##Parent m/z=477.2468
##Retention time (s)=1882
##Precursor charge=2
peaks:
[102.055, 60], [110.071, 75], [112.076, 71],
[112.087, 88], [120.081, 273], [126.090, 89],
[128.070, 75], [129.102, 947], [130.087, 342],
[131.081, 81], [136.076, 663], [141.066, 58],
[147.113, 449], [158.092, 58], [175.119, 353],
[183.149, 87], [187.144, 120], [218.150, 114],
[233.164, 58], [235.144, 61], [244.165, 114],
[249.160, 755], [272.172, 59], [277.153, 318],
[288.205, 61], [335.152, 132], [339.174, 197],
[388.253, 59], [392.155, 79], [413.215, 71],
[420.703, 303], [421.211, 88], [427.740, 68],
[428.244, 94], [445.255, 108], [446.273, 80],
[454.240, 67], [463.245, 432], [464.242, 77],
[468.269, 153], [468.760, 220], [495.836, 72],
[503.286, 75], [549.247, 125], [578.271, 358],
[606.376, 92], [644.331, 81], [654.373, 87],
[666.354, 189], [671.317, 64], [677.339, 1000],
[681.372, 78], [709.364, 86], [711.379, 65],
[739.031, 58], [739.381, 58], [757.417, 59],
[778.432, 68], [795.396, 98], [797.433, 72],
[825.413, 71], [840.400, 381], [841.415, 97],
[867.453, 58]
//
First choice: LYVDC(cam)RK
Match probability: 98%
Mods: carbamidomethylation on C5
Elemental formula: C41H68N12O12S
Neutral mass: 952.479 Da
Stretches of unproven order: C5-R6
Interpreted peaks: {"112.087": "Imm-R-NH3", "129.102": "y1-H2O+", "130.087": "y1-NH3+", "136.076": "Imm-Y", "147.113": "y1+", "249.160": "a2+", "277.153": "b2+", "339.174": "y5++", "420.703": "y6++", "463.245": "y3+", "578.271": "y4+", "677.339": "y5+", "840.400": "y6+"}

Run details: Sample details: run type: standard. Acquired with HCD fragmentation. Sample: chemically synthesised peptides.